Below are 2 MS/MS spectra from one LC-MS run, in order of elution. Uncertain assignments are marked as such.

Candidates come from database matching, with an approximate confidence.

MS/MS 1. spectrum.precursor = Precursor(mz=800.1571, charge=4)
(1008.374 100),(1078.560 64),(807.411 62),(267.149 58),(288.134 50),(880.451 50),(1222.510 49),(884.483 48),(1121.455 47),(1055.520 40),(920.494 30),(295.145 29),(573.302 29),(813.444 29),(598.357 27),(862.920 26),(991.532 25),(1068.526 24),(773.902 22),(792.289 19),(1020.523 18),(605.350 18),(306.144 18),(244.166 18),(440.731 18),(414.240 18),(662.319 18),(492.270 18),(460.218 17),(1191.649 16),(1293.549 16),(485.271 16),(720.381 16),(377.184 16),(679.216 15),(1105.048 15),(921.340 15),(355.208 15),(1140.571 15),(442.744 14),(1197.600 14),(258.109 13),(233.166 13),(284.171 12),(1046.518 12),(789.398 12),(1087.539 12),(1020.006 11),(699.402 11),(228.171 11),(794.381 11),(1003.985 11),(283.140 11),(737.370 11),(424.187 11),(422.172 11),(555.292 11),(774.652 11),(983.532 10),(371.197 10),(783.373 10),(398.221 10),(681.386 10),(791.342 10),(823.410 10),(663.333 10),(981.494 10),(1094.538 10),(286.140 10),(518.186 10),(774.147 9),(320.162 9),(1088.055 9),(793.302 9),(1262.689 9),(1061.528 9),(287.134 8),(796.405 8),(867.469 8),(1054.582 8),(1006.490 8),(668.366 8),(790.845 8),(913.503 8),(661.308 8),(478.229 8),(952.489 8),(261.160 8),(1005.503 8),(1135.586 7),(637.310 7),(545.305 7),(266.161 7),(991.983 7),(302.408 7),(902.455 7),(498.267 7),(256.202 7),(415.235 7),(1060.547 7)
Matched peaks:
284.17 → y_2 +HK
355.21 → y_3 +A
492.27 → y_4 +H
605.35 → y_5 +L
720.38 → y_6 +D
807.41 → y_7 +S
920.49 → y_8 +L
991.53 → y_9 +A
1078.56 → y_10 +S
1191.65 → y_11 +L
1262.69 → y_12 +A
228.17 → b_2 +KV
414.24 → b_4 +AD
485.27 → b_5 +A
598.36 → b_6 +L
699.40 → b_7 +T
813.44 → b_8 +N
884.48 → b_9 +A
442.74 → b_9++
1054.58 → b_11 +VA
789.40 → b_15++
862.92 → b_16++ +M[Oxidation]
1003.99 → b_19++ +PNA
266.16 → y_2-H2O
267.15 → y_2-NH3
1061.53 → y_10-NH3
681.39 → b_7-H2O
398.22 → b_8-H2O++
258.11 → int(ADA)
283.14 → int(PNA)
286.14 → int(VAD)
287.13 → int(TNA)
Proposed sequence: KVADALTNAVAH[Carbamidomethyl]VDDM[Oxidation]PNALSALSDLHAHK 50%; alternatively KVADALTNAVAHVD[Carbamidomethyl]DM[Oxidation]PNALSALSDLHAHK 10%; alternatively KVADALTNAVAHVDD[Carbamidomethyl]M[Oxidation]PNALSALSDLHAHK 10%; alternatively anything else 30%

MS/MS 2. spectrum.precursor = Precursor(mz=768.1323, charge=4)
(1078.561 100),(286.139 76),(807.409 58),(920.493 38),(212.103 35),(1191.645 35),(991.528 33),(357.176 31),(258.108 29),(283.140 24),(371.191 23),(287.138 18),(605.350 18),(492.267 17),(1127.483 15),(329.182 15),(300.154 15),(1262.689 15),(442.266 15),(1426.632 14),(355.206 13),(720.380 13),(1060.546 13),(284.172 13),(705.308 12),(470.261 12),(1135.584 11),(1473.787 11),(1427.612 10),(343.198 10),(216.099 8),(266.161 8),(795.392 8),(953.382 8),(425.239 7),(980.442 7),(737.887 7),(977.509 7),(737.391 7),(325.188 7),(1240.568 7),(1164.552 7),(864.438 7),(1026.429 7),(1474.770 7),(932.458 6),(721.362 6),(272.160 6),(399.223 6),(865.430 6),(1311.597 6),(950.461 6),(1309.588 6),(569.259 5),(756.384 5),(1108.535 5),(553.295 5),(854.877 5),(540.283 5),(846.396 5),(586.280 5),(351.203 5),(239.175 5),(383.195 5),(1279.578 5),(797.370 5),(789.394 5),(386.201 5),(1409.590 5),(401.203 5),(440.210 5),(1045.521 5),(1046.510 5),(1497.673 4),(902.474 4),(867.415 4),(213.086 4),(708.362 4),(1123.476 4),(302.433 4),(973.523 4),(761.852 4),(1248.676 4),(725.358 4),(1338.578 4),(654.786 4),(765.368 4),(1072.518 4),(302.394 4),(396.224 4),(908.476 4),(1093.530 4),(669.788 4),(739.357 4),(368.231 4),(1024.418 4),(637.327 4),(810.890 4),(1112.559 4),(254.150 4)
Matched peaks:
284.17 → y_2 +HK
355.21 → y_3 +A
492.27 → y_4 +H
605.35 → y_5 +L
720.38 → y_6 +D
807.41 → y_7 +S
920.49 → y_8 +L
991.53 → y_9 +A
1078.56 → y_10 +S
1191.65 → y_11 +L
1262.69 → y_12 +A
1473.79 → y_14 +PN
737.39 → y_14++
1072.52 → y_19++
867.42 → y_24+++
286.14 → b_3 +VAD
357.18 → b_4 +A
470.26 → b_5 +L
756.38 → b_8 +TNA
725.36 → b_14++
266.16 → y_2-H2O
789.39 → y_7-H2O
902.47 → y_8-H2O
973.52 → y_9-H2O
1060.55 → y_10-H2O
553.30 → b_6-H2O
739.36 → b_8-NH3
908.48 → b_10-H2O
329.18 → a_4
442.27 → a_5
212.10 → int(PN)
216.10 → int(TN)
254.15 → int(ALS-H2O)
258.11 → int(ADA)
272.16 → int(ALS)
283.14 → int(PNA)
300.15 → int(DAL)
343.20 → int(ALSA)
371.19 → int(ADAL)
386.20 → int(TNAV)
396.22 → int(PNAL)
401.20 → int(DALT)
737.89 → y_14++ iso1
Proposed sequence: VADALTNAVAH[Carbamidomethyl]VDDM[Oxidation]PNALSALSDLHAHK 35%; alternatively VADALTNAVAHVD[Carbamidomethyl]DM[Oxidation]PNALSALSDLHAHK 20%; alternatively VADALTNAVAHVDD[Carbamidomethyl]M[Oxidation]PNALSALSDLHAHK 20%; alternatively anything else 25%

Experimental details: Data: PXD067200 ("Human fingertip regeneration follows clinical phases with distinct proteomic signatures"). Sample origin: Homo sapiens. Conditions of this sample: material: wound fluid; clinical group: fingertip amputation wound; treatment: silicone finger cap. enzyme=trypsin. The instrument was Q Exactive HF.